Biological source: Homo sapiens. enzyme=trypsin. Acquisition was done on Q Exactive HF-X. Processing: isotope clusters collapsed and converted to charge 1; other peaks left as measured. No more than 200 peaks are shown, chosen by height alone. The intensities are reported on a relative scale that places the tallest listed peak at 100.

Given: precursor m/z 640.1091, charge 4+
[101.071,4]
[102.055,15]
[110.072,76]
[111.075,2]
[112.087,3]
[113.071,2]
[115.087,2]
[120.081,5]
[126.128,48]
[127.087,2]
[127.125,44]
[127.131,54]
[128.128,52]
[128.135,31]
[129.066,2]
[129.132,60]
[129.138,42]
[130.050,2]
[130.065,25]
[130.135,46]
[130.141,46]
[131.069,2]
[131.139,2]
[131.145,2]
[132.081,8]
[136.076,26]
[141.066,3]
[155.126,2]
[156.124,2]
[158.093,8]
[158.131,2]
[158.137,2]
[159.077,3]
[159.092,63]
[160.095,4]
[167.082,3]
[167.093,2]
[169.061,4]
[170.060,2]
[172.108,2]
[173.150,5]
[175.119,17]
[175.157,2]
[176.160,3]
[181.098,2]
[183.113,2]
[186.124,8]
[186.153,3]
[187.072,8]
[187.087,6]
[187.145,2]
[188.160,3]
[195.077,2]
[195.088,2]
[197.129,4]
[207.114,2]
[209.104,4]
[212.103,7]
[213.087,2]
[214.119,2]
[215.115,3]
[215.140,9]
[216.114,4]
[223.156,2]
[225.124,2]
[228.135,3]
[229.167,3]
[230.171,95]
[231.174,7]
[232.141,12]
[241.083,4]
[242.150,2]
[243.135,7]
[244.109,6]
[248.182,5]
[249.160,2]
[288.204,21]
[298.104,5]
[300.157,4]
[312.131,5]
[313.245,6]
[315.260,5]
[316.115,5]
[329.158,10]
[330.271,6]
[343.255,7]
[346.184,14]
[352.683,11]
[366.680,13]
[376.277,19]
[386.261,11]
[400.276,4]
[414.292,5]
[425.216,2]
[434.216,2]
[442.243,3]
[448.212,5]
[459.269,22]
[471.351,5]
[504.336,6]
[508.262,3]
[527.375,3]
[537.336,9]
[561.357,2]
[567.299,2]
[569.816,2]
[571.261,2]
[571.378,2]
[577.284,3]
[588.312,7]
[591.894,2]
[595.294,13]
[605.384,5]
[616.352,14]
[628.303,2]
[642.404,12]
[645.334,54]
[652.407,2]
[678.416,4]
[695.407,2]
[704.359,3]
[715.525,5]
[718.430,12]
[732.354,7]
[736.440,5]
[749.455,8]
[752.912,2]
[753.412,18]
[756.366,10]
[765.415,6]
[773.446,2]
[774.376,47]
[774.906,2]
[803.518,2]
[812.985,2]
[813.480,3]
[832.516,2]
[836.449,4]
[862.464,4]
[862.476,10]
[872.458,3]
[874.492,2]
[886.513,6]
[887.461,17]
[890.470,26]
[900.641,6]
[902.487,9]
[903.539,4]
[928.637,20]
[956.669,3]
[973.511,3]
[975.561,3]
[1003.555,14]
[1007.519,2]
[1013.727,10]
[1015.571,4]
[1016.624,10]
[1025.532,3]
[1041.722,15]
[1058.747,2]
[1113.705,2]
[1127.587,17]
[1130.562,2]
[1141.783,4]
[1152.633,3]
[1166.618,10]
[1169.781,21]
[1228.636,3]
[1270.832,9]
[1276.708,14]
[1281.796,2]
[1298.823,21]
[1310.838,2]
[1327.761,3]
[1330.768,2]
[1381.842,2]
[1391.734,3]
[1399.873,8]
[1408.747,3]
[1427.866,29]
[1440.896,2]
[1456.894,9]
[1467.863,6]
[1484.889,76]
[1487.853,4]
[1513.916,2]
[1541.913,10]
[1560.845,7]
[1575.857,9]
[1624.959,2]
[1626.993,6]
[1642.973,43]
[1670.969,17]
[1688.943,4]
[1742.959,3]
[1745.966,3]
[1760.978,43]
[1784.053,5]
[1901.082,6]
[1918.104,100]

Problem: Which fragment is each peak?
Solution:
m/z 230.171: intact tag
m/z 1484.889: b9
m/z 159.092: imm(W)
m/z 129.132: tag reporter
m/z 127.131: tag reporter
m/z 645.334: y6
m/z 128.128: tag reporter
m/z 126.128: tag reporter
m/z 774.376: y7
m/z 130.135: tag reporter
m/z 130.141: tag reporter
m/z 127.125: tag reporter
m/z 1642.973: a10
m/z 129.138: tag reporter
m/z 128.135: tag reporter
m/z 1427.866: b8
m/z 459.269: y4
m/z 1298.823: b7
m/z 1169.781: b6
m/z 928.637: b4
m/z 887.461: y8
m/z 1670.969: b10
m/z 175.119: y1
m/z 102.055: imm(E)
m/z 1041.722: b5
m/z 346.184: y3
m/z 232.141: y2
m/z 756.366: y7-H2O
m/z 329.158: y3-NH3
m/z 1013.727: a5
m/z 1456.894: a9
m/z 1270.832: a7
m/z 158.093: y1-NH3
m/z 1399.873: a8
m/z 186.124: a2
m/z 231.174: intact tag iso1
m/z 588.312: y5
m/z 1467.863: b9-NH3
m/z 900.641: a4
m/z 298.104: int. EEG-H2O
m/z 1784.053: b11
m/z 316.115: int. EEG
m/z 160.095: imm(W) iso1
m/z 300.157: int. LEG
m/z 1141.783: a6
m/z 101.071: imm(Q)
m/z 956.669: int. K[+229.1629]K[+229.1629]LQ
m/z 442.243: y4-NH3
m/z 112.087: imm(R-NH3)
m/z 215.115: y2-NH3
m/z 131.139: tag reporter
m/z 131.145: tag reporter
m/z 214.119: b2
m/z 628.303: y6-NH3
m/z 571.378: b3
m/z 1130.562: y10
m/z 1281.796: b7-NH3

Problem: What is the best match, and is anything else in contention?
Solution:
1. NVK[+229.1629]K[+229.1629]LQEEGWLEGELNGR: 99%